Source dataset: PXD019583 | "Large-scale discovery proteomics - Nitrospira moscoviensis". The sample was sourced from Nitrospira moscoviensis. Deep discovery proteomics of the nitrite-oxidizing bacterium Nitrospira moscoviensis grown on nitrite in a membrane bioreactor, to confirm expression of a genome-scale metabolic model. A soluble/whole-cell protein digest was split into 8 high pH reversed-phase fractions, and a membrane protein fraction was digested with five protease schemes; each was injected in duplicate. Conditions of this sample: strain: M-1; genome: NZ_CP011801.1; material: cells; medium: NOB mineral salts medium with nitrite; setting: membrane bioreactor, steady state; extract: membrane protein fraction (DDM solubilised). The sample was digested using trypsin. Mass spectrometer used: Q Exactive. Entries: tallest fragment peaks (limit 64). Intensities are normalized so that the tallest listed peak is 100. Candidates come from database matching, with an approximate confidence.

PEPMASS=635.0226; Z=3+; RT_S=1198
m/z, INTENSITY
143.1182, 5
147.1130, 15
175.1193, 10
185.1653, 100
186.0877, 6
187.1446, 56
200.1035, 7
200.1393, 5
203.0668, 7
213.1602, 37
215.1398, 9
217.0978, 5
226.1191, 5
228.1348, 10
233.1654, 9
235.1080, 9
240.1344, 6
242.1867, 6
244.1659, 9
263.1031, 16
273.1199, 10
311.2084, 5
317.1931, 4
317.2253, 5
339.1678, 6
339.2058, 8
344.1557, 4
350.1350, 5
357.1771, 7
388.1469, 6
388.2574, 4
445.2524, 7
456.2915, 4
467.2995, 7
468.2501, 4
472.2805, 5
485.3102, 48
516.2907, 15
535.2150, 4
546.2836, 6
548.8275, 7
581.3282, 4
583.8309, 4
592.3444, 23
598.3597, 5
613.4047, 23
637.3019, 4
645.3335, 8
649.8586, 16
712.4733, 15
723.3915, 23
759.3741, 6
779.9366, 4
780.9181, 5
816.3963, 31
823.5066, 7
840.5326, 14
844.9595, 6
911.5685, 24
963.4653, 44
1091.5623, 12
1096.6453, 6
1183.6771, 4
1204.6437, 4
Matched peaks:
  175.1193 y1
  317.1931 y3
  445.2524 y4
  516.2907 y5
  645.3335 y6
  759.3741 y7
  816.3963 y8
  963.4653 y9
  1091.5623 y10
  546.2836 y10 2+
  1204.6437 y11
  780.9181 y14 2+
  844.9595 y15 2+
  215.1398 b2
  472.2805 b4
  187.1446 a2
  339.1678 int ELN-H2O
  357.1771 int ELN
Match: TLKELNLKFGNEAQAAR (99%)
Mods: none
Calculated mass: 1902.0323 Da
Mass error: +7.2 ppm
Matched intensity: 30%
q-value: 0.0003
Protein: Uncharacterized protein (NITMOv2_0954, A0A0K2G8V4)
Position in protein: 55-71
Protein's organism: Nitrospira moscoviensis
Measured neutral mass: 1902.046 Da